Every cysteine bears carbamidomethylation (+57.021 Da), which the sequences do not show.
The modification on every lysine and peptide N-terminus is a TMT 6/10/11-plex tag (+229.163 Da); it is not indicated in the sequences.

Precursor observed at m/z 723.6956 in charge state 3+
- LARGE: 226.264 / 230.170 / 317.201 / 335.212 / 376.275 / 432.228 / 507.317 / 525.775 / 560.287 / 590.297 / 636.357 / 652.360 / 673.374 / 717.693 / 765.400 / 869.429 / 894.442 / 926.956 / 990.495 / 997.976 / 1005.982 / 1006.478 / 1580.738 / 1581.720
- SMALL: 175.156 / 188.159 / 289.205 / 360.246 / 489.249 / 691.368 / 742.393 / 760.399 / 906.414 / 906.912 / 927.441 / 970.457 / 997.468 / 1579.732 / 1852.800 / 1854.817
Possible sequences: {"SN[Deamidated]GALSTEEREEEMK": "99%"}
Monoisotopic mass: 2168.0673 Da | Mass error: -1.1 ppm | Intensity explained: 65% | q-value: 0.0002 | Protein match: ELKS/Rab6-interacting/CAST family member 1 (ERC1, Q8IUD2) | Location: 410-424 | Measured neutral mass: 2168.065 Da
Matched peaks: whole tag = 230.17, a(1) = 289.21, b(1) = 317.20, y(1) = 376.28, b(2) = 432.23, b(3) = 489.25, y(2) = 507.32, y(6)^2 = 525.78, b(4) = 560.29, y(7)^2 = 590.30, y(3) = 636.36, b(5) = 673.37, precursor-H2O^3 = 717.69, b(6)-H2O = 742.39, b(6) = 760.40, y(4) = 765.40, y(13)^2 = 869.43, y(5) = 894.44, b(8) = 990.50

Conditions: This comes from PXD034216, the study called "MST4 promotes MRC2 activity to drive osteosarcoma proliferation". Organism(s): Homo sapiens. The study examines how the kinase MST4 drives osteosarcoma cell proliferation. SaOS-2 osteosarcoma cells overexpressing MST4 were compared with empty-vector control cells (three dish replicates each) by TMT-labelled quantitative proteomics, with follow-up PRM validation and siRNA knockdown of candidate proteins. Sample conditions: strain: SaOS-2; material: osteosarcoma cells; tmt mix: MST4 overexpression and empty vector control, three replicates each. Enzymatic digestion was performed using trypsin. These are HCD spectra acquired on Orbitrap Fusion.